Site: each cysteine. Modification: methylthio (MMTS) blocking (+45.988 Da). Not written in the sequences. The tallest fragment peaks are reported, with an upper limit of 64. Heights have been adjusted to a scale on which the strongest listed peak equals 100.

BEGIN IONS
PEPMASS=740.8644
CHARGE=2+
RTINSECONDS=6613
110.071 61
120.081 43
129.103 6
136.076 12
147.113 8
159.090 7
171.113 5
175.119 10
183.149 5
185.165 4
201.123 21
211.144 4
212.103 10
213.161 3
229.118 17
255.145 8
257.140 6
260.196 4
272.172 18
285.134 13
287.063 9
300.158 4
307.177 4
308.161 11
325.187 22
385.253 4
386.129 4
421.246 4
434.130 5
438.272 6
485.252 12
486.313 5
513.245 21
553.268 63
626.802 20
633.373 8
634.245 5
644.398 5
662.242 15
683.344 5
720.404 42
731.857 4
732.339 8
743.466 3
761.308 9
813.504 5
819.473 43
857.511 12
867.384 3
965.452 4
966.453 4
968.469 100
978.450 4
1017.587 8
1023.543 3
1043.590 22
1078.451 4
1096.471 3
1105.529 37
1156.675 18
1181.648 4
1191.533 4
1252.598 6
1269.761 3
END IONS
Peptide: DLFHCVSFTIPR
Est. probability: 65%
Close rivals: DLFHCVSFTLPR (confidence 25%)
Leucine and isoleucine cannot be told apart here.
Measured neutral mass: 1479.714 Da
Peak identities (top candidate): y8 968.469; y9++ 553.268; imm H 110.071; y7 819.473; imm F 120.081; y6 720.404; y9 1105.529; a2 201.123; b4 513.245; y10++ 626.802; y2 272.172; b2 229.118; b5 662.242; internal-FH 285.134; a4 485.252; y1 175.119; internal-HC 287.063; b6 761.308; y2-NH3 255.145; prec-NH3++ 732.339; y5 633.373; y10 1252.598; internal-FH-CO 257.140; y11++ 683.344; internal-IP-CO 183.149; a5 634.245; internal-FHC 434.130; y3 385.253; prec-H2O++ 731.857; internal-HCV 386.129; b10-H2O 1191.533; internal-IP 211.144; b9-H2O 1078.451
Apparently also in the isolation window: NPILWNVADVVIK, 2+, precursor 740.93. Ions: y1 147.113; b2 212.103; y2 260.196; b3 325.187; b4 438.272; y6 644.398; y7 743.466; y8 857.511; y9 1043.590; y10 1156.675; y11 1269.761

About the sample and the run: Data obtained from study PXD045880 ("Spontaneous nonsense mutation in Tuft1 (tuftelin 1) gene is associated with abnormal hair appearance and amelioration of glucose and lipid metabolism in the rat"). Organism(s): Rattus norvegicus. Digest: trypsin. Instrument = Orbitrap Exploris 480; fragmentation = HCD.